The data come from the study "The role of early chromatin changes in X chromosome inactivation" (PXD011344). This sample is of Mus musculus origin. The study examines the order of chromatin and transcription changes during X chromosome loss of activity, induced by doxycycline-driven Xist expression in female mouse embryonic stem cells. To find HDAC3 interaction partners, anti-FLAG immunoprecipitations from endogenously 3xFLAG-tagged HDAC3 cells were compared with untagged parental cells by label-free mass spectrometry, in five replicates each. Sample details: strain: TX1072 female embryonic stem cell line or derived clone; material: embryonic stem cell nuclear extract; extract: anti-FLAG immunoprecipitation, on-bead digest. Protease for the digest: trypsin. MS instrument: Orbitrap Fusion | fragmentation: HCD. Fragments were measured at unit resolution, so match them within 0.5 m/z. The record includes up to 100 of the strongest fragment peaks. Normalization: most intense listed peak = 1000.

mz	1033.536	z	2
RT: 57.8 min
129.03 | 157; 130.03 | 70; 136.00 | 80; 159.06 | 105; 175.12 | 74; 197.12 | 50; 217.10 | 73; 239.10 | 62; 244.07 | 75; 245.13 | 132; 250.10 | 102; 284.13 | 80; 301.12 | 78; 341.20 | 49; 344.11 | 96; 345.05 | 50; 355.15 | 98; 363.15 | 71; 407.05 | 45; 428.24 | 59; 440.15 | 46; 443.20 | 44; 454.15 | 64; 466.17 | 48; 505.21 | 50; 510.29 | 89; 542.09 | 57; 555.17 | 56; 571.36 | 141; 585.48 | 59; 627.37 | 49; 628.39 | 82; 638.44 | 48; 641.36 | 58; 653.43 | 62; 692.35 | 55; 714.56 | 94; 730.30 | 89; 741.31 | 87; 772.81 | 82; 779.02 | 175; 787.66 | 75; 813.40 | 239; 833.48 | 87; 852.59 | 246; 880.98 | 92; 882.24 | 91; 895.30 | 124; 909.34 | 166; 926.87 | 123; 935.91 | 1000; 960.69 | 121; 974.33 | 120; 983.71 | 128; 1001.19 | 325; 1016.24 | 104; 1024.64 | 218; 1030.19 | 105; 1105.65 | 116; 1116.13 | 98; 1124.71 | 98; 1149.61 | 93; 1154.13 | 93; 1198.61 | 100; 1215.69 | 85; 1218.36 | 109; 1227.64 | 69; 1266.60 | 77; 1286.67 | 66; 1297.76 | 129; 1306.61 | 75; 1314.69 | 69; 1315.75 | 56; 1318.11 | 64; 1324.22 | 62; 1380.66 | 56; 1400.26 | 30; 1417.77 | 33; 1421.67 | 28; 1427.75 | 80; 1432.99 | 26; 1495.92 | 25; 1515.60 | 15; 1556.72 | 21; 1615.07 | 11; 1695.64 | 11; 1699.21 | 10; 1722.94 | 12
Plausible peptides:
1. IMVVKDVEREDIEFICK (prob. 99%)
Backbone bonds with an ion: 12 of 16
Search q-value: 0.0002
From protein: T-complex protein 1 subunit delta (Cct4, P80315)
Position in protein: 322-338
Stretches of unproven order: I1-M2, E8-D11
Interpreted peaks:
129.03 y1-H2O
217.10 a2
245.13 b2
250.10 y2
344.11 b3
363.15 y3
443.20 b4
510.29 y4
571.36 b5
641.36 y10^2+
714.56 b12^2+
779.02 b13^2+
852.59 b14^2+
960.69 b16^2+
1024.64 precursor-H2O^2+
1286.67 a11
1297.76 b11-NH3
1314.69 b11
1315.75 b11 isotope
1380.66 y11
1427.75 b12
1556.72 b13
1722.94 y14